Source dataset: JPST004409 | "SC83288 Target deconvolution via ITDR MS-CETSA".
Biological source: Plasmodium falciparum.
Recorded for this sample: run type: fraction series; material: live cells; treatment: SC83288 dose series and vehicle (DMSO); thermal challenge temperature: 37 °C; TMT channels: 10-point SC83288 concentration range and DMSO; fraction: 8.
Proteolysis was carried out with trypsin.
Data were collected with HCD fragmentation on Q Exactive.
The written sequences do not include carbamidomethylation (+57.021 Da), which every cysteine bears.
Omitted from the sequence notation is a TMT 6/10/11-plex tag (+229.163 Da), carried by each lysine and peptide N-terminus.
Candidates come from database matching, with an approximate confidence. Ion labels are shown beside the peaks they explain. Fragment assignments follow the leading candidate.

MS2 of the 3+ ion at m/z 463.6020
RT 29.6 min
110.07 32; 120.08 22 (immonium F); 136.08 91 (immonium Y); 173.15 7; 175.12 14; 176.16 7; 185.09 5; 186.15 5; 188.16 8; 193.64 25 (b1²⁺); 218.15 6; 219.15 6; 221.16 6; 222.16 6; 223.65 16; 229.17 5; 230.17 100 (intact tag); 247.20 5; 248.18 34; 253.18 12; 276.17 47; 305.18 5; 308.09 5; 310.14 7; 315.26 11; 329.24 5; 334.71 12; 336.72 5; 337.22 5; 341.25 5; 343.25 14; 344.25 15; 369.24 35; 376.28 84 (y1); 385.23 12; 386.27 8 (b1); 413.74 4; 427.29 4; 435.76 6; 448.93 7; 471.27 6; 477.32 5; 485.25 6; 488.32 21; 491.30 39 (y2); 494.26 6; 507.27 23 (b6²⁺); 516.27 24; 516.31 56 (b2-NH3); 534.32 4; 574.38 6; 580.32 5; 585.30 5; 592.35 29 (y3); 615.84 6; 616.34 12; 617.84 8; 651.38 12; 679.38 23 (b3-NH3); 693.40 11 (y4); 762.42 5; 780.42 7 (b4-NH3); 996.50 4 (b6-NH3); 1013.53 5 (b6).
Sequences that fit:
- RFYTTDK	0.98
Mods: only the fixed ones | Elemental formula: C58[13C]8H103N13[15N]2O17 | Monoisotopic mass: 1387.7865 Da | Precursor error: -1.7 ppm | Matched intensity: 51% | Cleavages seen: 5 of 6 | Source protein: Uncharacterized protein (PF3D7_0621100, C6KT49) | Protein positions: 1300-1306 | Precursor neutral mass: 1387.784 Da | Order not fixed by the main ion series: F2-Y3